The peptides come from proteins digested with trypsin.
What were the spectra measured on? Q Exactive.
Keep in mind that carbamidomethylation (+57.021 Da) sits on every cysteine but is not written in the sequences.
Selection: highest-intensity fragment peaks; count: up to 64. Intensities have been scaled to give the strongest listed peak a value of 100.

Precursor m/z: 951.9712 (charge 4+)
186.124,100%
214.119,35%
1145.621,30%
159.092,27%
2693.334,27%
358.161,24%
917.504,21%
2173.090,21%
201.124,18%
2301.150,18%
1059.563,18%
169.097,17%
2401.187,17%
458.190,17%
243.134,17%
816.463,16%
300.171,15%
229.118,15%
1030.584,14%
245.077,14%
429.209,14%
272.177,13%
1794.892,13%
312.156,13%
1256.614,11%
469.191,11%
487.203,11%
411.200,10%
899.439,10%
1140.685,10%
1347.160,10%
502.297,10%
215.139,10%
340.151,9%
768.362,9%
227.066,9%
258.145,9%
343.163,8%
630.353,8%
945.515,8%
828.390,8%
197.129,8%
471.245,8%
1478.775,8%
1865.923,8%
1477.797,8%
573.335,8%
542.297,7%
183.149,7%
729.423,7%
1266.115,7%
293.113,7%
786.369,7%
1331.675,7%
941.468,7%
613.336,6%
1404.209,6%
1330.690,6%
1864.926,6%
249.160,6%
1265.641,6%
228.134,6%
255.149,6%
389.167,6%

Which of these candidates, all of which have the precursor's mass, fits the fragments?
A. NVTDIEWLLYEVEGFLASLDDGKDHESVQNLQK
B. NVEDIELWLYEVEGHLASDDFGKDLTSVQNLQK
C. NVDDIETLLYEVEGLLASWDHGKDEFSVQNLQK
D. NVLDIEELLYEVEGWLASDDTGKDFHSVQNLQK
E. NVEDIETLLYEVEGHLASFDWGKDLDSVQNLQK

Option B: NVEDIELWLYEVEGHLASDDFGKDLTSVQNLQK. b and y ions that find a matching peak: 6 for A, 18 for B, 6 for C, 6 for D and 7 for E.

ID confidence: 99%
Fragment matches:
m/z 502.297: y4
m/z 630.353: y5
m/z 729.423: y6
m/z 816.463: y7
m/z 917.504: y8
m/z 1030.584: y9
m/z 1145.621: y10
m/z 1477.797: y13
m/z 1794.892: y16
m/z 1865.923: y17
m/z 2173.090: y20
m/z 2401.187: y22
m/z 1265.641: y23++
m/z 2693.334: y24
m/z 1347.160: y24++
m/z 214.119: b2
m/z 343.163: b3
m/z 458.190: b4
m/z 258.145: y2-NH3
m/z 613.336: y5-NH3
m/z 1256.614: y23-H2O++
m/z 186.124: a2
m/z 197.129: int(LT-H2O)
m/z 201.124: int(VE-CO)
m/z 215.139: int(LT)
m/z 227.066: int(ED-H2O)
m/z 228.134: int(VQ)
m/z 229.118: int(VE)
m/z 243.134: int(IE)
m/z 245.077: int(ED)
m/z 272.177: int(LW-CO)
m/z 293.113: int(YE)
m/z 300.171: int(LW)
m/z 340.151: int(EDI-H2O)
m/z 358.161: int(EDI)
m/z 429.209: int(SVQN)
m/z 471.245: int(DIEL)
m/z 487.203: int(EDIE)
m/z 542.297: int(IELW)
m/z 159.092: imm(W)